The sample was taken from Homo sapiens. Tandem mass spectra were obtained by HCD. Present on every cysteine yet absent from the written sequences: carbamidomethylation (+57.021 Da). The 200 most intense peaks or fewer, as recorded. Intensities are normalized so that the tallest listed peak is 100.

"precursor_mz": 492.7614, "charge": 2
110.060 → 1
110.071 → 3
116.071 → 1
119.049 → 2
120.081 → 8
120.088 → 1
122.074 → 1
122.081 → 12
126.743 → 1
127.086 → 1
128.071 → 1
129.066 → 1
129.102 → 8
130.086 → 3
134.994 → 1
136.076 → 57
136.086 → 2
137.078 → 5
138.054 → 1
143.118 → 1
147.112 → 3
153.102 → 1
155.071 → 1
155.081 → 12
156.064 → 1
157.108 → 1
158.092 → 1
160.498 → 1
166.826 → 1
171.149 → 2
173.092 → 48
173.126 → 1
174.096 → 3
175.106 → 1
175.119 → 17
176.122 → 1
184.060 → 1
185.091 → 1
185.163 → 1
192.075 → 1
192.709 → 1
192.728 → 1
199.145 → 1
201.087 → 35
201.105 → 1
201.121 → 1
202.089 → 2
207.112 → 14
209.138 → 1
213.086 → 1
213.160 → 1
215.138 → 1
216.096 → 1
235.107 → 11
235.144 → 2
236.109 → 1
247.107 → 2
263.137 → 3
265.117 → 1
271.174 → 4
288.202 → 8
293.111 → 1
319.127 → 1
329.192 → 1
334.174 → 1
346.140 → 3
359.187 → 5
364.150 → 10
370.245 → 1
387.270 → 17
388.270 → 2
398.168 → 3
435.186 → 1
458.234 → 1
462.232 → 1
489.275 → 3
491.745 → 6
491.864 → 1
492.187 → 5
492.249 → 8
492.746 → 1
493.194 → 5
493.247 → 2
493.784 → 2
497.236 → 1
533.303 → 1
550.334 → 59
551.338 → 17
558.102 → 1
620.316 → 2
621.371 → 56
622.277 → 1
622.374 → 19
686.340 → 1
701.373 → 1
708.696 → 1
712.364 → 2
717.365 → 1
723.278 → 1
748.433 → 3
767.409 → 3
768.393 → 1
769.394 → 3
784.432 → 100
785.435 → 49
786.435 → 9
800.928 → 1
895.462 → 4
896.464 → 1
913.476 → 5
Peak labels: 175.119 y1+ +R, 288.202 y2+ +L, 387.270 y3+ +V, 550.334 y4+ +Y, 621.371 y5+ +A, 784.432 y6+ +Y, 913.476 y7+ +E, 201.087 b2+ +AE, 364.150 b3+ +Y, 435.186 b4+ +A, 157.108 y1-H2O+, 158.092 y1-NH3+, 271.174 y2-NH3+, 370.245 y3-NH3+, 533.303 y4-NH3+, 767.409 y6-NH3+, 895.462 y7-H2O+, 346.140 b3-H2O+, 173.092 a2+, 185.163 internal-VL-CO, 207.112 internal-YA-CO, 213.160 internal-VL, 235.107 internal-YA, 235.144 internal-YV-CO, 263.137 internal-YV, 265.117 internal-EY-CO, 293.111 internal-EY, 334.174 internal-AYV, 398.168 internal-YAY, 497.236 internal-YAYV, 136.076 Y immonium, 137.078 Y immonium iso1, 174.096 a2+ iso1, 176.122 y1+ iso1, 202.089 b2+ iso1, 236.109 internal-YA iso1, 388.270 y3+ iso1, 551.338 y4+ iso1, 622.374 y5+ iso1, 785.435 y6+ iso1, 786.435 y6+ iso2, 896.464 y7-H2O+ iso1
Candidates:
* AEYAYVLR - 99%
Monoisotopic mass: 983.5076 Da | Share of listed intensity explained: 80% | Backbone bonds with an ion: 7 of 7 | Source protein: tRNA (guanine-N(7)-)-methyltransferase (METTL1, Q9UBP6) | Organism: Homo sapiens | Precursor neutral mass: 983.508 Da | Order not fixed by the main ion series: none